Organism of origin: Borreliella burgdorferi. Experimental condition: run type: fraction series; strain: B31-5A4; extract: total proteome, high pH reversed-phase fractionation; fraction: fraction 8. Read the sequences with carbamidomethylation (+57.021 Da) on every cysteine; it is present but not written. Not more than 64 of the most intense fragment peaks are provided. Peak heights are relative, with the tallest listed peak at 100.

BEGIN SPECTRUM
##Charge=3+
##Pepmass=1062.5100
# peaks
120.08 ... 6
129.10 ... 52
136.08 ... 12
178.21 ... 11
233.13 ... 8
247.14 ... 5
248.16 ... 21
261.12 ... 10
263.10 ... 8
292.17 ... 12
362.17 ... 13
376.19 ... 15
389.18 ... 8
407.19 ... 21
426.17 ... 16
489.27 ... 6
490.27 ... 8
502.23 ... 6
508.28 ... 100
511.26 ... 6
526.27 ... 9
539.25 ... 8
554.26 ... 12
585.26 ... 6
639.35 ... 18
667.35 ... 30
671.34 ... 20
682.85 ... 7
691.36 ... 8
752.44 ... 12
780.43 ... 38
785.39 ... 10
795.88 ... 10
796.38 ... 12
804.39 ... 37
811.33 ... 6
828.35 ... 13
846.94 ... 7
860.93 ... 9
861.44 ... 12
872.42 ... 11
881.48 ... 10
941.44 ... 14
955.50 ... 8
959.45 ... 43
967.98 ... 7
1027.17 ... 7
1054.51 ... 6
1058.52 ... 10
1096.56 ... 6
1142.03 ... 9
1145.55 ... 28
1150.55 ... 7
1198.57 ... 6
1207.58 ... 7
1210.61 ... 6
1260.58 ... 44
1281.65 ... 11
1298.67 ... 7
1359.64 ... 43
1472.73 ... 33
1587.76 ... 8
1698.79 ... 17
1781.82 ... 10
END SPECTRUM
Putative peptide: none found
Precursor neutral mass: 3184.508 Da